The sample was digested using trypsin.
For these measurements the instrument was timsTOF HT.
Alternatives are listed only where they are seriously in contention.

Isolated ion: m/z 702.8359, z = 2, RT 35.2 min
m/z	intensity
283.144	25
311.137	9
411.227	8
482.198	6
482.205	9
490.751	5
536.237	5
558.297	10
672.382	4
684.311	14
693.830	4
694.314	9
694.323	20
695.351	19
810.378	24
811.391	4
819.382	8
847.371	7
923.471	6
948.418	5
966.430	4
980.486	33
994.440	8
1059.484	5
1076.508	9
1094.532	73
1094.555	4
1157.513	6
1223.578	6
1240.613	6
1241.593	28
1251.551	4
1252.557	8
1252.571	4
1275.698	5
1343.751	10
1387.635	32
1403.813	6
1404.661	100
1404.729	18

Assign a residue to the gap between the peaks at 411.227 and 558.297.
The separation is 147.070, consistent with phenylalanine (F) at residue mass 147.068.

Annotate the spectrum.
411.227 (y3 +YTK) | 558.297 (y4 +F) | 695.351 (y5 +H) | 810.378 (y6 +D) | 923.471 (y7 +I) | 980.486 (y8 +G) | 490.751 (y8++) | 1094.532 (y9 +N) | 1241.593 (y10 +F) | 311.137 (b2 +YF) | 482.205 (b4 +NG) | 847.371 (b7 +IDH) | 994.440 (b8 +F) | 1157.513 (b9 +Y) | 1076.508 (y9-H2O) | 1223.578 (y10-H2O) | 283.144 (a2) | 819.382 (a7) | 693.830 (parent-H2O++) | 694.323 (parent-NH3++) | 1404.661 (parent)

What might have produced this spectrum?
YFNGIDHFYTK, 99%

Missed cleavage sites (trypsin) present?
None.

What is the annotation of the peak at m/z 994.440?
m/z 994.440 is identified as b8, representing the first 8 residues (YFNGIDHF), charge 1+.

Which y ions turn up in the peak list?
y3, y4, y5, y6, y7, y8, y9 and y10.